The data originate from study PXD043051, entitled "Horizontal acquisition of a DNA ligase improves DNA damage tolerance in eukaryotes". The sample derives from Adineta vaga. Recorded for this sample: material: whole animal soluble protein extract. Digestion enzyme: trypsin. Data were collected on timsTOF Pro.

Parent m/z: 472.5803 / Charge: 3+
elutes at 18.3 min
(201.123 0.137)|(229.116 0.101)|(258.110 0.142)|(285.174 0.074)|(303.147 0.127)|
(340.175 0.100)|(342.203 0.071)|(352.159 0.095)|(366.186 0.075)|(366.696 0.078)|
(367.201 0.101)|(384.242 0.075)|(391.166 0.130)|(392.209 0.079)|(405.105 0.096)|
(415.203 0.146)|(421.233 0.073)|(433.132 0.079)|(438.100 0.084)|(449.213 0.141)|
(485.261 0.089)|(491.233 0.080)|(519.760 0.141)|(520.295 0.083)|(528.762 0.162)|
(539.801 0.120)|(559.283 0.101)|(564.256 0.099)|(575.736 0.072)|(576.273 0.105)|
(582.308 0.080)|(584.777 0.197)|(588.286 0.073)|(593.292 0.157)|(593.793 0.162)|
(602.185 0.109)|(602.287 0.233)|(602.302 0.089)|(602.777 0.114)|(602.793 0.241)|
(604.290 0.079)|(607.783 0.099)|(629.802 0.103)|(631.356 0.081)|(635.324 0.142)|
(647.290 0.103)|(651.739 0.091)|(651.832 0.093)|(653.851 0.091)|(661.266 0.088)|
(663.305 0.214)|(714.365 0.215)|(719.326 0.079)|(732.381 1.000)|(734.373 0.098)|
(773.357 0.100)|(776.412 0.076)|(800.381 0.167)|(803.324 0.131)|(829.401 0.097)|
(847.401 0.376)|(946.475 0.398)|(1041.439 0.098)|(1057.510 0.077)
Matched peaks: [(342.20, "b3"), (352.16, "internal DHV"), (366.70, "y6^2"), (415.20, "y7-18^2"), (449.21, "internal PDHV"), (520.30, "y4"), (528.76, "y9-18^2"), (593.29, "y10-18^2"), (593.79, "y10-18^2 13C"), (602.29, "y10^2"), (602.79, "y10^2 13C"), (635.32, "y5"), (651.83, "y11^2"), (714.37, "y6-18"), (732.38, "y6"), (829.40, "y7-18"), (847.40, "y7"), (946.48, "y8"), (1057.51, "y9-17")]
Candidate: LVEQVDPDHVHK [99%]
Intensity explained: 46%; Order not shown by the fragments: H9-K12